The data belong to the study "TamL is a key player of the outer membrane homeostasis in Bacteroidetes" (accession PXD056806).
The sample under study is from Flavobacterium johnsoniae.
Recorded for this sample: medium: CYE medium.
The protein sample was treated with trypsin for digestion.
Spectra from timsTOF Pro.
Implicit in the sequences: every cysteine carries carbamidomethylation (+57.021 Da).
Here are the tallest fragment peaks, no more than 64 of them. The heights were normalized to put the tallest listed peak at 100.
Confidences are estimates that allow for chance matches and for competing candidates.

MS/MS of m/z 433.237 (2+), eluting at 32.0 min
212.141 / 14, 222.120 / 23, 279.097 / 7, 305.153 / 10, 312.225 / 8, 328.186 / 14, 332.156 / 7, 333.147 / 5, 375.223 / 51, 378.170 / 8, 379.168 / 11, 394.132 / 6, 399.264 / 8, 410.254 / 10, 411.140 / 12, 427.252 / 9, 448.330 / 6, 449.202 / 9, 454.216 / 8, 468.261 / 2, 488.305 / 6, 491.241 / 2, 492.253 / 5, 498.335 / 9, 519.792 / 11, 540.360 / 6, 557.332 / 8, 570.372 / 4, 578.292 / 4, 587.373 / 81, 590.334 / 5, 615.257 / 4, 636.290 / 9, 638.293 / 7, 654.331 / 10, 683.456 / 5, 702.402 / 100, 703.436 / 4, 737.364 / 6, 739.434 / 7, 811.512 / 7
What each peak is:
279.097,b(2)
312.225,internal VLV
328.186,internal DVL
375.223,y(3)
378.170,b(3)
427.252,internal DVLV
488.305,y(4)
491.241,b(4)
587.373,y(5)
702.402,y(6)
Match: YDVLVEK, probability 85%
PTMs: none | Molecular formula: C40H64N8O13 | Calculated monoisotopic mass: 864.4593 Da | Cleavages seen: 4 of 6 | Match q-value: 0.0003 | Taxon: Flavobacterium johnsoniae | Measured neutral mass: 864.459 Da | Stretches of unproven order: V5-K7